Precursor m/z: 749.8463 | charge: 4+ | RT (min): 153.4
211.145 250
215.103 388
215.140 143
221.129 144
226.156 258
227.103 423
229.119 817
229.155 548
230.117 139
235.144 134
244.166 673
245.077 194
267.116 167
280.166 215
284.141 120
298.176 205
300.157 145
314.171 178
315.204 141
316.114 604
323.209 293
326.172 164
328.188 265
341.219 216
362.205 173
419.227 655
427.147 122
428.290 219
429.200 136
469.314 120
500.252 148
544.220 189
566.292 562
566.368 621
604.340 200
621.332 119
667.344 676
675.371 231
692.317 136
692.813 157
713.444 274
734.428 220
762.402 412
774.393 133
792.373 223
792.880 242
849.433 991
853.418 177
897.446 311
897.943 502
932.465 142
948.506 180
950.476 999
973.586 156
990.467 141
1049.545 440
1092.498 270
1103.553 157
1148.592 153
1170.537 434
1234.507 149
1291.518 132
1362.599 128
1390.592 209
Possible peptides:
- VEAEDLGVYYC[+57.0215]FQGSH[+57.0215]VPYTFGSGTR	0.30
- another sequence or form	0.70
Measured neutral mass: 2995.356 Da
Matched peaks: b2 229.119, b3 300.157, b4 429.200, y18(2+) 1092.498, y20(2+) 1170.537

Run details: The sample was digested using trypsin. For these measurements the instrument was Q Exactive HF and fragmentation was done by HCD.